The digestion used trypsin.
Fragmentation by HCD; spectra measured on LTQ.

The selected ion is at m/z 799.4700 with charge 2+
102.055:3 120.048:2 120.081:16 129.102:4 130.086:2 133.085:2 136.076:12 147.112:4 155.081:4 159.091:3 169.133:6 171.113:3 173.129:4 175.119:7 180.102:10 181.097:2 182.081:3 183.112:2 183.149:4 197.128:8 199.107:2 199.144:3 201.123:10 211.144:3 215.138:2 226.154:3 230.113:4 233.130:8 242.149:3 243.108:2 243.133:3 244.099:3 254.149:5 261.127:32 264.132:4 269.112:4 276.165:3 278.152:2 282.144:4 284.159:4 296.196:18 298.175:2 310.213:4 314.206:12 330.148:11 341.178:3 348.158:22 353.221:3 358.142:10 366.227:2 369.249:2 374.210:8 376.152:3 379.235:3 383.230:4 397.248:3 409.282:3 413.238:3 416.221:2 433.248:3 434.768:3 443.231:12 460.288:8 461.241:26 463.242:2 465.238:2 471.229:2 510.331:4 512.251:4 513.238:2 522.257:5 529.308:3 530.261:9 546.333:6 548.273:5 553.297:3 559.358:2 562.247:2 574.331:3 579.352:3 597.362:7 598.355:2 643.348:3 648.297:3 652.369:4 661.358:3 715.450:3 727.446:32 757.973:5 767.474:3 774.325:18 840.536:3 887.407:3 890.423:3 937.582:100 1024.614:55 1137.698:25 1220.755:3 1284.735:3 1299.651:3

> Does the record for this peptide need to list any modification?
Yes, it carries oxidation on M4.

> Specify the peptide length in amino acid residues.
The peptide has 15 residues.

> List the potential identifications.
1) LSLM[Oxidation]LSPIPAVALTR (very high)

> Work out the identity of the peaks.
171.113 [internal AV] | 173.129 [a2] | 175.119 [y1] | 183.112 [b2-H2O] | 183.149 [internal PI-CO] | 197.128 [internal LT-H2O] | 201.123 [b2] | 211.144 [internal PI] | 215.138 [internal LT] | 233.130 [internal LM[Oxidation]-CO] | 242.149 [internal AVA] | 261.127 [internal LM[Oxidation]] | 276.165 [y2] | 296.196 [b3-H2O] | 298.175 [internal LSP] | 314.206 [b3] | 330.148 [internal SLM[Oxidation]-H2O] | 348.158 [internal SLM[Oxidation]] | 374.210 [internal LM[Oxidation]L] | 379.235 [internal PIPA] | 397.248 [b4-CH4SO] | 433.248 [a4] | 443.231 [b4-H2O] | 460.288 [y4] | 461.241 [b4] | 510.331 [b5-CH4SO] | 546.333 [a5] | 559.358 [y5] | 574.331 [b5] | 597.362 [b6-CH4SO] | 643.348 [b6-H2O] | 661.358 [b6] | 727.446 [y7] | 767.474 [precursor-CH4SO++] | 840.536 [y8] | 937.582 [y9] | 1024.614 [y10] | 1137.698 [y11] | 1284.735 [y12]

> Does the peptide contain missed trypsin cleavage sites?
Zero missed sites.